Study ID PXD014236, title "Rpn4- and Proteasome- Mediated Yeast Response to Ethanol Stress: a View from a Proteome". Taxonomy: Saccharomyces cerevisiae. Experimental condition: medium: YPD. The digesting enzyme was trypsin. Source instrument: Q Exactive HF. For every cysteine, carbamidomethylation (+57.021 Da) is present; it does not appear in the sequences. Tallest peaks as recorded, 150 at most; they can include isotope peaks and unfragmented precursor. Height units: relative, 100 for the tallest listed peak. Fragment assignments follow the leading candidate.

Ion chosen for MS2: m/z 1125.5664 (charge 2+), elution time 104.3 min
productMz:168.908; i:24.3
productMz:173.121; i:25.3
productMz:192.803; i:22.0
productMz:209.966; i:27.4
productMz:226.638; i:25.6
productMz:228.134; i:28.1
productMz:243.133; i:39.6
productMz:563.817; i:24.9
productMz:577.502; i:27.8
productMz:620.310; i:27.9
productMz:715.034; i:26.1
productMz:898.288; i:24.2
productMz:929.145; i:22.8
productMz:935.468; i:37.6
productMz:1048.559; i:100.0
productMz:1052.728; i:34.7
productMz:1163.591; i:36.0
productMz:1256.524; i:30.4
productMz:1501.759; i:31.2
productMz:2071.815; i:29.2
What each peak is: 935.468 is y9 | 1048.559 is y10 | 1163.591 is y11 | 243.133 is b2 | 1501.759 is y14-NH3
Peptide: LEEFNVQNLDLASLVSESSR [tentative, 60%]
Observed mass: 2249.118 Da